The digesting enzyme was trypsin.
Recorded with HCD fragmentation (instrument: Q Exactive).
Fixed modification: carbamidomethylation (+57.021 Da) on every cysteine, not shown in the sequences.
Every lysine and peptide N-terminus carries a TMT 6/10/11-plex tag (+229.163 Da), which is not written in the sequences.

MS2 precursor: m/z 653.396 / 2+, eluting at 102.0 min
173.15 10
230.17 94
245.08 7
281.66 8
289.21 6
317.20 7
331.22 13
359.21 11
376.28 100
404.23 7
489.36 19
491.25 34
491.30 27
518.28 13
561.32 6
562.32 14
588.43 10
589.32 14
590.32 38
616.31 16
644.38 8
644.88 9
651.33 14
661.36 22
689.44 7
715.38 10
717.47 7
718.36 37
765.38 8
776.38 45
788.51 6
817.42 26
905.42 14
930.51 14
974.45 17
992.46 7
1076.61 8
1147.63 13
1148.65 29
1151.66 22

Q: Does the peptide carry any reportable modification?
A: The answer is no.

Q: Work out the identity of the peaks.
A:
mz,ion
230.17,tag ion
289.21,a1+
317.20,b1+
376.28,y1+
404.23,b2+
489.36,y2+
518.28,b3+
561.32,a4+
588.43,y3+
589.32,b4+
644.38,p-H2O++
644.88,p-NH3++
717.47,y4+
718.36,b5+
788.51,y5+
817.42,b6+
930.51,b7+

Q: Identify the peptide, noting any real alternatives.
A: SSNAEVIK (99%)

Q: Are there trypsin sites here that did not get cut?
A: Missed sites: 0.

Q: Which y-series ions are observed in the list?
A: y1, y2, y3, y4 and y5.

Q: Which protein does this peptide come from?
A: Leucine-rich repeat protein SHOC-2 (SHOC2, Q9UQ13), residues 85 to 92.

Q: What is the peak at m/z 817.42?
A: The ion b6+ accounts for m/z 817.42: the first 6 residues (SSNAEV), charge 1+.